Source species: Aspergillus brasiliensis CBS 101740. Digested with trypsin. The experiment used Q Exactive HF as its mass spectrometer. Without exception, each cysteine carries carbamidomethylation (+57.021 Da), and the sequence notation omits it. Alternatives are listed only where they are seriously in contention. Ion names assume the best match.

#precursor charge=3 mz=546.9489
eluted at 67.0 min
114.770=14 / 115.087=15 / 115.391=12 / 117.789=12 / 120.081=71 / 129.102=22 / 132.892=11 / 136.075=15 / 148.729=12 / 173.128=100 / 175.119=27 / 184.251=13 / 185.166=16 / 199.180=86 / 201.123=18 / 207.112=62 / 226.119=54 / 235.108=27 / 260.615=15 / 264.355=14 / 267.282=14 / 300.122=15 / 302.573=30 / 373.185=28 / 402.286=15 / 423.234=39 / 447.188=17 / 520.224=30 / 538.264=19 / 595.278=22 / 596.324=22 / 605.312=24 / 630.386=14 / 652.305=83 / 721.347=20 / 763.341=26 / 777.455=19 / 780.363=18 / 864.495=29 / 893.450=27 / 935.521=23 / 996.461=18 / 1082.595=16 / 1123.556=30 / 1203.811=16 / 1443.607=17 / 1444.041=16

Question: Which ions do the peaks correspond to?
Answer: 120.081 = F immonium | 175.119 = y1 | 199.180 = a2 | 373.185 = int PQF | 423.234 = y3 | 520.224 = int PQFM[+15.9949] | 538.264 = y4 | 595.278 = y5 | 652.305 = y6 | 763.341 = y7-17 | 780.363 = y7 | 893.450 = y8 | 1123.556 = y10-64

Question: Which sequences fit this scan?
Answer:
1. IIPQFM[+15.9949]LQGGDFTR, 99%

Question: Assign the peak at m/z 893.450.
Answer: The identity of the m/z 893.450 peak is y8: the last 8 residues (LQGGDFTR), charge 1+.

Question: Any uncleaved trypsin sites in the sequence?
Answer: None present.

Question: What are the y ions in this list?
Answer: y1, y3, y4, y5, y6, y7 and y8.

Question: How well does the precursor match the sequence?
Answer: The deviation from the calculated m/z of 546.9485 is +0.8 ppm.